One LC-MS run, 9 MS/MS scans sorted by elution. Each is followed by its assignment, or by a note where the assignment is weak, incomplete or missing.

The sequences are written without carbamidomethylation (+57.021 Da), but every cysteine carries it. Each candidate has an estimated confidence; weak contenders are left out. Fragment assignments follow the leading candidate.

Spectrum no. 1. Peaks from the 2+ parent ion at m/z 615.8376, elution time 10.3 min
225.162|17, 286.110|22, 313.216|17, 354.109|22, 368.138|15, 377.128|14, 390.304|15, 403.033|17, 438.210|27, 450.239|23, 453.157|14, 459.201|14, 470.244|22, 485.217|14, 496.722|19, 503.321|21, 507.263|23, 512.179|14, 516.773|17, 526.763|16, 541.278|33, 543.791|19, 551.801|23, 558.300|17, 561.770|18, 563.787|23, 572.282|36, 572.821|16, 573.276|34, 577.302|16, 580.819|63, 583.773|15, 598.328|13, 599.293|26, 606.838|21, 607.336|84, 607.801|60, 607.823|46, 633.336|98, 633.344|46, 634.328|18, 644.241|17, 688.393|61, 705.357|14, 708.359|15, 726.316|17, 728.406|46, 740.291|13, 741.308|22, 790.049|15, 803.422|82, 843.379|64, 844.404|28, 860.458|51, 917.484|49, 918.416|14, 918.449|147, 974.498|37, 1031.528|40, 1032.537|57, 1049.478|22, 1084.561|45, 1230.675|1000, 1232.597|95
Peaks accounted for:
503.32,y4
688.39,y6
803.42,y7
918.45,y8
1031.53,y9
843.38,b8
1084.56,b10
507.26,y9-H2O²⁺
606.84,prec-H2O²⁺
Call: AKLDN[Deamidated]NADLKK [98%]
Precursor neutral mass: 1229.661 Da

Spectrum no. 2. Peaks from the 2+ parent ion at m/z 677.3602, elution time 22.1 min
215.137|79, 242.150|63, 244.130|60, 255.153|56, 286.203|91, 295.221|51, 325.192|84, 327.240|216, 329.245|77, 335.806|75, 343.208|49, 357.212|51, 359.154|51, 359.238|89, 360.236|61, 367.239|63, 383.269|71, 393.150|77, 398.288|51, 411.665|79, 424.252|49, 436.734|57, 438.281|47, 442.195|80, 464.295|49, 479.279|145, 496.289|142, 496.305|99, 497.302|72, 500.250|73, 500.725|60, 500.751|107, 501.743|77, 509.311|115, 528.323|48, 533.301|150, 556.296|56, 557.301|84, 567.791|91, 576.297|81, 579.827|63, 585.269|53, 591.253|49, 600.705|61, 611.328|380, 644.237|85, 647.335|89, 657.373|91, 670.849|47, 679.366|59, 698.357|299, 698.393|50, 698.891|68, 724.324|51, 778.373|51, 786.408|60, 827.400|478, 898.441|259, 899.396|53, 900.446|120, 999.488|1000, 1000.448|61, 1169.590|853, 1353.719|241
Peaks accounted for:
359.24,y3
496.31,y4
611.33,y5
698.36,y6
827.40,y7
898.44,y8
999.49,y9
500.25,y9²⁺
1169.59,y11
242.15,b3
479.28,y4-NH3
576.30,y11-H2O²⁺
509.31,b6-H2O
1353.72,prec
215.14,int IT
Call: AIGITAESN[Deamidated]HALR [98%]
Precursor neutral mass: 1352.706 Da

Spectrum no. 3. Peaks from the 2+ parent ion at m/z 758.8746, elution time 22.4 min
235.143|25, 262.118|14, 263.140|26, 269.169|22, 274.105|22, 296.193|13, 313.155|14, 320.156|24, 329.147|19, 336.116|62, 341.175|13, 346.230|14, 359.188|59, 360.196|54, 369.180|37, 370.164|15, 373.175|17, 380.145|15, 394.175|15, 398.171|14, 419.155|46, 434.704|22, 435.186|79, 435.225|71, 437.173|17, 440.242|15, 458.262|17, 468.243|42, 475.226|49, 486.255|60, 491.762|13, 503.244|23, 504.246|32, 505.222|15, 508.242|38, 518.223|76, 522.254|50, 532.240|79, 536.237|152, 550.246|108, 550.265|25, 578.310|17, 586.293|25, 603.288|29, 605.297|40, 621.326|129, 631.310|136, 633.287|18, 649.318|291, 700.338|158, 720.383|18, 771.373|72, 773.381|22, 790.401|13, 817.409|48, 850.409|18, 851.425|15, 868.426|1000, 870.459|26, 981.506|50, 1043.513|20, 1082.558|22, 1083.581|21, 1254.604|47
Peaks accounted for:
360.20,y3
475.23,y4
603.29,y5
700.34,y6
771.37,y7
868.43,y8
981.51,y9
1082.56,y10
1254.60,y12
263.14,b2
320.16,b3
435.19,b4
536.24,b5
649.32,b6
817.41,b8
518.22,b5-H2O
631.31,b6-H2O
235.14,a2
508.24,a5
621.33,a6
274.11,int GDT
Call: VYGDTIPAPQN[Deamidated]GQR [98%]
Precursor neutral mass: 1515.735 Da

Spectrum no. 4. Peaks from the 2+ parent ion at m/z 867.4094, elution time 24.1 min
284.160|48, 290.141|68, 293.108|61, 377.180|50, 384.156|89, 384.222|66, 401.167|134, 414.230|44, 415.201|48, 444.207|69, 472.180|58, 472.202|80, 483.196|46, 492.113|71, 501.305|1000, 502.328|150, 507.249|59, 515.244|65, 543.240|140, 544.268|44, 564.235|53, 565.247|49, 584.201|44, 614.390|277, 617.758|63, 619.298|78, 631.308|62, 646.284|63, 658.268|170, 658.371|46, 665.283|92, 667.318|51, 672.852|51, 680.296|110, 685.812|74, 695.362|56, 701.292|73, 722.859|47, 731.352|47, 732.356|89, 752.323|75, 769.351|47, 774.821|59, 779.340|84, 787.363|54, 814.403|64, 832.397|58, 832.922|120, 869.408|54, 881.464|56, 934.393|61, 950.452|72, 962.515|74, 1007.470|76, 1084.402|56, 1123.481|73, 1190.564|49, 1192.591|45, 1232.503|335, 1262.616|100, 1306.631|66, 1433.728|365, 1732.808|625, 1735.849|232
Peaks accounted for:
501.31,y5
614.39,y6
1190.56,y11
631.31,y12²⁺
731.35,y14²⁺
401.17,b4
472.20,b5
543.24,b6
658.27,b7
1232.50,b12
787.36,y15-NH3²⁺
444.21,a5
515.24,a6
1732.81,prec
Call: AAEEAADNEM[Oxidation]ALPSGIK isolated at M+1 [90%]
Precursor neutral mass: 1732.804 Da (M+1 peak)

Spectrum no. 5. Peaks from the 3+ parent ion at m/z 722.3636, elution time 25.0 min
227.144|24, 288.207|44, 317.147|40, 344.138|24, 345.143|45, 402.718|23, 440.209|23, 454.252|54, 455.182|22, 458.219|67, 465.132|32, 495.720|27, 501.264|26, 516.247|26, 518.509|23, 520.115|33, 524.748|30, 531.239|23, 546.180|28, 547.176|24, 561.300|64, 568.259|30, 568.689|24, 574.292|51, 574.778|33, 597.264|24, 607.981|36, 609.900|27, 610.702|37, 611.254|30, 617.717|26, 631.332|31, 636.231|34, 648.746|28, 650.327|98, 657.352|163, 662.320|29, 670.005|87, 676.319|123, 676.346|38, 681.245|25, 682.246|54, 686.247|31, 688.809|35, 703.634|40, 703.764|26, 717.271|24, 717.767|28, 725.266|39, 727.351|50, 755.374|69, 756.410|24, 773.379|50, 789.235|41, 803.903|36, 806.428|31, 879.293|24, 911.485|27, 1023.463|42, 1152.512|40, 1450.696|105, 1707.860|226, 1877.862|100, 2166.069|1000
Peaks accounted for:
288.21,y2
561.30,y5
676.32,y6
402.72,y7²⁺
524.75,y9²⁺
574.29,y10²⁺
1707.86,y15
631.33,y17³⁺
345.14,b4
458.22,b5
657.35,b7
1877.86,b18
440.21,b5-H2O
317.15,a4
Call: SADALKAPTYVEDKN[Deamidated]SGELR [90%]
Precursor neutral mass: 2164.069 Da

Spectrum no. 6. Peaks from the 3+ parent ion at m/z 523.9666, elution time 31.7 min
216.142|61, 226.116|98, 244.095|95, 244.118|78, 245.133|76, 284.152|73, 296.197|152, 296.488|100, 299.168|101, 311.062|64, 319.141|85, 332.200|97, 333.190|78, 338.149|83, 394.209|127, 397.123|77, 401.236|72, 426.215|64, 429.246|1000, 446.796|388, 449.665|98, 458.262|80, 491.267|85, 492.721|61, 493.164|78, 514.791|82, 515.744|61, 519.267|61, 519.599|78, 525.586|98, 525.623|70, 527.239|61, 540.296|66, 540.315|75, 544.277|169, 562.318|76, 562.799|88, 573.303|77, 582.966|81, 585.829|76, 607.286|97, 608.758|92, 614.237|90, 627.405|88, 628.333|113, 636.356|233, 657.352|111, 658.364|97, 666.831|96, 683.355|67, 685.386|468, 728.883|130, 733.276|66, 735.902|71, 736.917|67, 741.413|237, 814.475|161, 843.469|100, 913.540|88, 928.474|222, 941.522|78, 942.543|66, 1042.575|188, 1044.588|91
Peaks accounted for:
429.25,y4
544.28,y5
657.35,y6
928.47,y9
685.39,y13²⁺
735.90,y14²⁺
401.24,b4
814.48,b8
913.54,b9
527.24,y5-NH3
562.32,b11-H2O²⁺
458.26,int TLKN[Deamidated]
Call: VTVTLKN[Deamidated]GVLDPQGK [98%]
Precursor neutral mass: 1568.878 Da

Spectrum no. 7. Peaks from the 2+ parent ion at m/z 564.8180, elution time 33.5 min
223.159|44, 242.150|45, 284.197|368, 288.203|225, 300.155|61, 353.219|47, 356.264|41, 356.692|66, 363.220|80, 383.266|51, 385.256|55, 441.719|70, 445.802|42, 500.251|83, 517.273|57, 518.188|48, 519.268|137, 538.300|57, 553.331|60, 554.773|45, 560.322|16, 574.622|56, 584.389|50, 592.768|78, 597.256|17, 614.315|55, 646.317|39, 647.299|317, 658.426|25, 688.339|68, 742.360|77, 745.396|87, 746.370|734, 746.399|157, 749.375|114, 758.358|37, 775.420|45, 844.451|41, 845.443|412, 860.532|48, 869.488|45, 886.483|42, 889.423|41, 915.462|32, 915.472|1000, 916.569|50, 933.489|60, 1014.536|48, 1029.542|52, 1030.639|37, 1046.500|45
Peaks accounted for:
288.20,y2
647.30,y5
746.37,y6
845.44,y7
284.20,b3
383.27,b4
500.25,y4-H2O
Call: VLAVVEN[Deamidated]DLR [35%]
Precursor neutral mass: 1127.621 Da

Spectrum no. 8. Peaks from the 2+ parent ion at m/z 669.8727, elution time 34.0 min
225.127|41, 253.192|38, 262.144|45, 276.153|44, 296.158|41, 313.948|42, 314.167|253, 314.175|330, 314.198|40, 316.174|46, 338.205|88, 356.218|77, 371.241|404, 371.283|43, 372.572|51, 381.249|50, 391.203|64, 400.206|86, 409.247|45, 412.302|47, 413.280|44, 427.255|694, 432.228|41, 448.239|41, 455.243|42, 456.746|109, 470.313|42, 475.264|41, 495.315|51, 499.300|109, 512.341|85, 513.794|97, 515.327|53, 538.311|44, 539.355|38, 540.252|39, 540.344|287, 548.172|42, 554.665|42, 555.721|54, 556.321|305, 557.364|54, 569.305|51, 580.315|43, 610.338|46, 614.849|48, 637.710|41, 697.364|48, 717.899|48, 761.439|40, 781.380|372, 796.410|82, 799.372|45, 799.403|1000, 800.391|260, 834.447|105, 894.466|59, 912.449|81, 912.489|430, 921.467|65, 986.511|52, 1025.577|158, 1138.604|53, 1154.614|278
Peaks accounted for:
371.24,y3
499.30,y4
556.32,y5
799.40,y7
400.21,y7²⁺
912.49,y8
456.75,y8²⁺
1025.58,y9
1154.61,y10
314.17,b3
427.26,b4
540.34,b5
448.24,y8-NH3²⁺
569.31,y10-NH3²⁺
296.16,b3-H2O
409.25,b4-H2O
512.34,a5
338.21,int LEL-H2O
356.22,int LEL
Call: ALELLQN[Deamidated]GQPVR [90%]; ALELLQ[Deamidated]NGQPVR [5%]
The fragments leave the site open.
Precursor neutral mass: 1337.731 Da

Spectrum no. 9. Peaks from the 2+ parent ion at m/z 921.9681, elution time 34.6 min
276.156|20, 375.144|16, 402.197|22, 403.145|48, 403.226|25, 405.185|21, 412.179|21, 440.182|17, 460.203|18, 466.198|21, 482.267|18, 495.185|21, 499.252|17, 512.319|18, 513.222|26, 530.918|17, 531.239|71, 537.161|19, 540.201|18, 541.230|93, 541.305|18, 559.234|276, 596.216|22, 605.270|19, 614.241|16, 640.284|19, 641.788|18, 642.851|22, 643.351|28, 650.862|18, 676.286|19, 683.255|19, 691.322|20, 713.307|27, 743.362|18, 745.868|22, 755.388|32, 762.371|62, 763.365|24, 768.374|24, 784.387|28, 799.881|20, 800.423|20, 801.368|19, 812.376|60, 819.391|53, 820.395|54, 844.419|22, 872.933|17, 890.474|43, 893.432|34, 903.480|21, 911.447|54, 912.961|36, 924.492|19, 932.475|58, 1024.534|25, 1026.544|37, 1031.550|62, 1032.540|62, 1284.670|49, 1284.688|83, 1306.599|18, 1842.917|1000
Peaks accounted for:
276.16,y2
762.37,y6
819.39,y7
932.48,y8
1031.55,y9
1284.69,y12
642.85,y12²⁺
559.23,b6
713.31,b8
812.38,b9
911.45,b10
1024.53,b11
412.18,b5-H2O
541.23,b6-H2O
893.43,b10-H2O
531.24,a6
784.39,a9
912.96,prec-H2O²⁺
1842.92,prec
403.15,int N[Deamidated]GTE
643.35,y12²⁺+i
820.40,y7+i
Call: VGN[Deamidated]GTEPGVVIGPM[Oxidation]IEEK [85%]
Precursor neutral mass: 1841.922 Da

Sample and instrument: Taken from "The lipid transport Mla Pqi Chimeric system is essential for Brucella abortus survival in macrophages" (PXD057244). The material is from Brucella abortus. Sample conditions: material: cell lysate; extract: Strep-tag affinity pull-down of MpcA (MagStrep XT beads). Proteins were proteolysed with trypsin. Data acquired on timsTOF Pro.